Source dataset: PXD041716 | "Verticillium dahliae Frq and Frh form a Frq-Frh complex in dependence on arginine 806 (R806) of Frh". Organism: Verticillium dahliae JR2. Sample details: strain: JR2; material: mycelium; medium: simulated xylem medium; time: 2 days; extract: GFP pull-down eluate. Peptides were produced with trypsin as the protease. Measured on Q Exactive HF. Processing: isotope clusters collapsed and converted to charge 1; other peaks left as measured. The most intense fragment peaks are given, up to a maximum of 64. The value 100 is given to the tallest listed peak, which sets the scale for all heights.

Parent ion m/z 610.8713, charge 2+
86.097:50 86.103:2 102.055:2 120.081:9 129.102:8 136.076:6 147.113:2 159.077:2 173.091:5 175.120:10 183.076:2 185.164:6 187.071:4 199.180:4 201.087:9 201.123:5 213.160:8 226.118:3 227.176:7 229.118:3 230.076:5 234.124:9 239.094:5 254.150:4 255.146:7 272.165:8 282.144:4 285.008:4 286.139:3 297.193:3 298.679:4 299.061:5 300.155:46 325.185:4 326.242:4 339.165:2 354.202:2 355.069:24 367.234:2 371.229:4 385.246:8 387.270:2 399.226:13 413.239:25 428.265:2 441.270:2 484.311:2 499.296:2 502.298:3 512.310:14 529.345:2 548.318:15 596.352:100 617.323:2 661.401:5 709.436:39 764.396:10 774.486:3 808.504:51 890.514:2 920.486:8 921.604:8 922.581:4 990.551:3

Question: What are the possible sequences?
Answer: ADIIVIPAGVPR
Match probability: 99%
Could also be: none close

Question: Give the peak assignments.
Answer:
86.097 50 imm. L/I
86.103 2 unassigned
102.055 2 unassigned
120.081 9 unassigned
129.102 8 unassigned
136.076 6 unassigned
147.113 2 unassigned
159.077 2 a2
173.091 5 unassigned
175.120 10 y1
183.076 2 unassigned
185.164 6 internal IV-CO
187.071 4 b2
199.180 4 internal II-CO
201.087 9 unassigned
201.123 5 internal DI-CO
213.160 8 internal IV
226.118 3 internal PAG
227.176 7 internal II
229.118 3 internal DI
230.076 5 unassigned
234.124 9 unassigned
239.094 5 unassigned
254.150 4 internal GVP
255.146 7 y2-NH3
272.165 8 a3
282.144 4 b3-H2O
285.008 4 unassigned
286.139 3 unassigned
297.193 3 unassigned
298.679 4 y6²⁺
299.061 5 unassigned
300.155 46 b3
325.185 4 internal PAGV
326.242 4 internal IIV
339.165 2 unassigned
354.202 2 unassigned
355.069 24 unassigned
367.234 2 unassigned
371.229 4 unassigned
385.246 8 a4
387.270 2 unassigned
399.226 13 unassigned
413.239 25 b4
428.265 2 y4
441.270 2 internal DIIV
484.311 2 a5
499.296 2 y5
502.298 3 unassigned
512.310 14 b5
529.345 2 unassigned
548.318 15 unassigned
596.352 100 y6
617.323 2 unassigned
661.401 5 unassigned
709.436 39 y7
764.396 10 unassigned
774.486 3 unassigned
808.504 51 y8
890.514 2 unassigned
920.486 8 unassigned
921.604 8 y9
922.581 4 unassigned
990.551 3 unassigned